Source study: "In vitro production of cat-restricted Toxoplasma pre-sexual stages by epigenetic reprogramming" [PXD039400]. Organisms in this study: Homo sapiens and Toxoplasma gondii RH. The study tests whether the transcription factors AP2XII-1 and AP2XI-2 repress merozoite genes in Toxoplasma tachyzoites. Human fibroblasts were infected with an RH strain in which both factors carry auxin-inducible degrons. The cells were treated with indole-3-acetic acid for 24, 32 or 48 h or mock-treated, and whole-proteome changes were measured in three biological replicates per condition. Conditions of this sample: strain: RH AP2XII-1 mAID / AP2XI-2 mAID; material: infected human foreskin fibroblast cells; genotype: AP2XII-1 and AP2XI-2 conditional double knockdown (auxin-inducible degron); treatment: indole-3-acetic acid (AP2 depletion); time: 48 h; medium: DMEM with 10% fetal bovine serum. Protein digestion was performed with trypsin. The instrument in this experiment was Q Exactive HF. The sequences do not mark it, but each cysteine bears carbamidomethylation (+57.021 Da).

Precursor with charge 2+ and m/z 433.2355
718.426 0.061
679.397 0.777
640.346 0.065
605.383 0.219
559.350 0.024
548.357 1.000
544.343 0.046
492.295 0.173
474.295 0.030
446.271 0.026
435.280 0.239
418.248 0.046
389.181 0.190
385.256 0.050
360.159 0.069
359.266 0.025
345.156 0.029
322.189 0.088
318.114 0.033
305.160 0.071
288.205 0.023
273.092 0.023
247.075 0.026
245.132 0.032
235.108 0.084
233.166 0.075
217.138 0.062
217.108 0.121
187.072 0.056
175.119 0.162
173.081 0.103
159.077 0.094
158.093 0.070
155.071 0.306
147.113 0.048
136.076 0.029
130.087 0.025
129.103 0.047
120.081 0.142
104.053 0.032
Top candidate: DAMLLFR
Conf.: high, 98%
PTMs: none
Formula: C39H64N10O10S
Calculated monoisotopic mass: 864.4528 Da
Bond coverage: 4 of 6
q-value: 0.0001
Neutral mass: 864.456 Da
Peaks accounted for: 104.053 (imm M), 120.081 (imm F), 158.093 (y1-17), 159.077 (a2), 175.119 (y1), 187.072 (b2), 217.138 (int. ML-28), 245.132 (int. ML), 305.160 (y2-17), 318.114 (b3), 322.189 (y2), 418.248 (y3-17), 548.357 (y4), 679.397 (y5)